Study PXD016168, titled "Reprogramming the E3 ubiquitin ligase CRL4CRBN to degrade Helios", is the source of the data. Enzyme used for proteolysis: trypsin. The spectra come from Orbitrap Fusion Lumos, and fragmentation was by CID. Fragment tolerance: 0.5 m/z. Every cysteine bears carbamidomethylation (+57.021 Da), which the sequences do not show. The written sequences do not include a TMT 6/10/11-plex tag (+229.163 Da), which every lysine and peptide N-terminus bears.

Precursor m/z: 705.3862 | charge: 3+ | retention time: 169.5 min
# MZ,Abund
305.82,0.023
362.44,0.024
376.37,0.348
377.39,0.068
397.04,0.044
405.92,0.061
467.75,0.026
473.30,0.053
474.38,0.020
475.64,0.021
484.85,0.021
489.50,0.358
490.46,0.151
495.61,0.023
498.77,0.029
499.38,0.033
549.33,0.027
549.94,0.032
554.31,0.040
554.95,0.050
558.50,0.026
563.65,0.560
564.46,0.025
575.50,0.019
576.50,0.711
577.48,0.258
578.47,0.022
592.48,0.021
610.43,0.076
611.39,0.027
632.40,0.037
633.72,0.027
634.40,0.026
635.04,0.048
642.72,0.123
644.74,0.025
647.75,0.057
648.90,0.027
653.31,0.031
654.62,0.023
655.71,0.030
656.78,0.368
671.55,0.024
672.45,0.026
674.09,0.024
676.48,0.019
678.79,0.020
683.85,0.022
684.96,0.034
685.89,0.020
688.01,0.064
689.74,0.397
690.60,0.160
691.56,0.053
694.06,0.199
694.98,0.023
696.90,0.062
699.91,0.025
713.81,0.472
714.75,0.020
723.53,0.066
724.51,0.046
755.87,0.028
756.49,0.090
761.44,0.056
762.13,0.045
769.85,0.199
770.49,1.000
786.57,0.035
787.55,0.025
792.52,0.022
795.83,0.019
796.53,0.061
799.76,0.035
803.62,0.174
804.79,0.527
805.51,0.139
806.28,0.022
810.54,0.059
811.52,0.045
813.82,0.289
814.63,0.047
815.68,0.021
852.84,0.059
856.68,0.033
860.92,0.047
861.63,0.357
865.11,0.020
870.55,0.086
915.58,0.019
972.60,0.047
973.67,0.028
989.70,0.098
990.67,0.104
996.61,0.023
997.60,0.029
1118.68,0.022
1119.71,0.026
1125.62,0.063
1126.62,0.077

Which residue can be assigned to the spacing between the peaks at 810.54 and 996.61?
The spacing of 186.07 matches tryptophan (W), whose residue mass is 186.08.

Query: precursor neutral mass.
Computed: 2113.137 Da. Method: (m/z − 1.00728) × 3.

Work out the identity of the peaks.
* 576.50 = y3
* 563.65 = b7(2+)
* 713.81 = b9(2+)
* 689.74 = y4
* 656.78 = b8(2+)
* 489.50 = y2
* 376.37 = y1
* 813.82 = b11(2+)
* 577.48 = y3 13C
* 769.85 = b10(2+)
* 803.62 = y5
* 690.60 = y4 13C
* 490.46 = y2 13C
* 989.70 = y6
* 610.43 = b3
* 377.39 = y1 13C
* 723.53 = b4
* 1125.62 = b7
* 810.54 = b5
* 473.30 = b2
* 611.39 = b3 13C
* 558.50 = y3-H2O
* 671.55 = y4-H2O
* 996.61 = b6
* 792.52 = b5-H2O
* 1118.68 = y7
* 474.38 = b2 13C

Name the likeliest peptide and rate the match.
1) QDHLSWEWNLSIK	99%

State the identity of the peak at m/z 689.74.
The ion at m/z 689.74 is y4, corresponding to the last 4 residues (LSIK), charge 1+.

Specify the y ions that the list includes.
y1, y2, y3, y4, y5, y6 and y7.

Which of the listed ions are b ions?
b2, b3, b4, b5, b6, b7, b8, b9, b10 and b11.

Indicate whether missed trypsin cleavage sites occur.
There are none.